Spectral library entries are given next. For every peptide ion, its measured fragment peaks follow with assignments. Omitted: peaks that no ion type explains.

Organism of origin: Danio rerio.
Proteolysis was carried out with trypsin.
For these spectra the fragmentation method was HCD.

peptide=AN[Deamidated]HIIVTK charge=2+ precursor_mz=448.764
101.108 52 imm K
110.072 816 imm H
129.103 903 y1-H2O
130.087 631 y1-NH3
147.113 844 y1
159.077 139 a2
185.166 44 int(IV-CO)
187.072 75 b2
199.181 42 int(II-CO)
201.125 43 int(VT)
213.161 50 int(IV)
223.156 182 int(HI-CO)
225.099 49 int(N[Deamidated]H-CO)
227.176 118 int(II)
230.150 210 y2-H2O
231.135 39 y2-NH3
248.161 775 y2
251.151 221 int(HI)
253.094 184 int(N[Deamidated]H)
296.136 47 a3
306.120 272 b3-H2O
324.131 999 b3
346.728 63 y6-H2O++
347.230 256 y3
355.732 792 y6++
364.235 172 int(HII)
366.178 126 int(N[Deamidated]HI)
404.241 75 y7-H2O++
409.221 196 a4
413.246 244 y7++
419.206 136 b4-H2O
437.215 736 b4
439.760 141 p-H2O++
460.314 296 y4
463.304 134 int(HIIV)
479.262 61 int(N[Deamidated]HII)
522.308 60 a5
532.289 97 b5-H2O
550.299 486 b5
573.398 361 y5
631.358 40 b6-H2O
649.369 196 b6
710.459 137 y6
Match probability: 99%

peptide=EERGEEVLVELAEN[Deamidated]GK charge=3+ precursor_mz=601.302
157.134 42 int(LA-CO)
185.129 47 int(LA)
185.165 260 int(VL-CO)
186.124 40 y2-H2O
201.088 68 int(AE)
201.124 160 int(EV-CO)
204.135 416 y2
213.160 104 int(VL)
215.139 107 int(EL-CO)
229.119 171 int(EV)
243.134 62 int(EL)
301.151 60 y3-H2O
314.173 48 int(ELA)
319.162 517 y3
342.203 80 int(EVL)
365.654 40 b6++
429.199 40 int(LAEN[Deamidated])
430.194 165 y4-H2O
448.205 225 y4
471.732 43 b8++
501.233 42 y5-H2O
519.242 436 y5
583.246 39 b5-H2O
595.302 40 p-H2O+++
632.327 393 y6
702.305 92 a6
712.291 71 b6-H2O
730.302 787 b6
743.359 156 y7-H2O
761.369 523 y7
801.376 135 a7
811.359 82 b7-H2O
829.371 999 b7
860.438 312 y8
914.459 229 a8
924.442 57 b8-H2O
942.455 795 b8
973.520 68 y9
1013.531 54 a9
1041.524 120 b9
1170.567 152 b10
Match probability: 99%

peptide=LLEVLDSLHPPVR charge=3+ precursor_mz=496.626
158.093 26 y1-NH3
175.120 254 y1
183.113 92 int(SL-H2O)
185.165 206 int(VL-CO)
197.129 25 int(PV)
199.181 622 a2
201.124 267 int(SL)
211.109 37 int(EV-H2O)
213.160 76 int(VL)
215.140 122 int(LE-CO)
227.176 229 b2
229.119 165 int(EV)
234.650 30 y4++
243.135 150 int(LE)
298.140 43 int(LDS-H2O)
303.180 100 y5++
316.151 53 int(LDS)
324.194 25 int(LEV-H2O)
328.188 26 int(VLD)
342.204 58 int(LEV)
356.220 48 b3
371.240 78 y3
403.238 75 y7++
451.267 74 y4-NH3
453.210 27 int(DSLH)
460.752 78 y8++
468.294 999 y4
517.295 163 y9++
566.829 94 y10++
605.354 304 y5
622.344 61 y11-H2O++
631.351 72 y11++
718.437 54 y6
805.470 193 y7
920.497 310 y8
1033.582 242 y9
1132.655 32 y10
Match probability: 99%